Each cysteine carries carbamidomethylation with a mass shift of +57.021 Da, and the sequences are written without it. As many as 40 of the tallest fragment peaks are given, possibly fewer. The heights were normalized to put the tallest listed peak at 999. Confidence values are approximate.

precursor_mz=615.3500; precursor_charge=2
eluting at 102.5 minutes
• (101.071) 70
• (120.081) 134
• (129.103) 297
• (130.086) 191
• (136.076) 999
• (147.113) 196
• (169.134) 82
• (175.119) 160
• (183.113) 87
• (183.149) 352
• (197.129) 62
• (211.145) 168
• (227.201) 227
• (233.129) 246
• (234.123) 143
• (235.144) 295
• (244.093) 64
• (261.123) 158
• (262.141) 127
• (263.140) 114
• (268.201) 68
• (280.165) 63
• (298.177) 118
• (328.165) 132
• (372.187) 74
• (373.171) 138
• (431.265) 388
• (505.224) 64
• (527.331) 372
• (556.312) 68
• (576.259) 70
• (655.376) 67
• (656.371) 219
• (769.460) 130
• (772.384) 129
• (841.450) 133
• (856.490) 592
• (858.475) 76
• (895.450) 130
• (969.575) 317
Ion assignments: 175.119 -> y1 +R, 527.331 -> y5, 656.371 -> y6 +E, 769.460 -> y7 +I, 856.490 -> y8 +S, 969.575 -> y9 +L, 261.123 -> b2 +YP, 556.312 -> b5-H2O, 233.129 -> a2, 169.134 -> int(PV-CO), 183.149 -> int(PL-CO), 197.129 -> int(PV), 211.145 -> int(PL), 280.165 -> int(PLS-H2O), 298.177 -> int(PLS), 136.076 -> imm Y
Suggested sequence: YPLSIEPVGVR
Probability correct: 0.99
Calculated mass: 1228.6816 Da | Mass error: +3.1 ppm | Share of listed intensity explained: 55% | Residues whose order the peaks leave open: Y1-P2, P7-V10

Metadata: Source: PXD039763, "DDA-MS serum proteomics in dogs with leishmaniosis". Sample: Canis lupus familiaris. Experimental condition: material: serum; extract: SCX elution 100 mM NH4HCO3. The protein sample was treated with trypsin for digestion. Instrument | Q Exactive.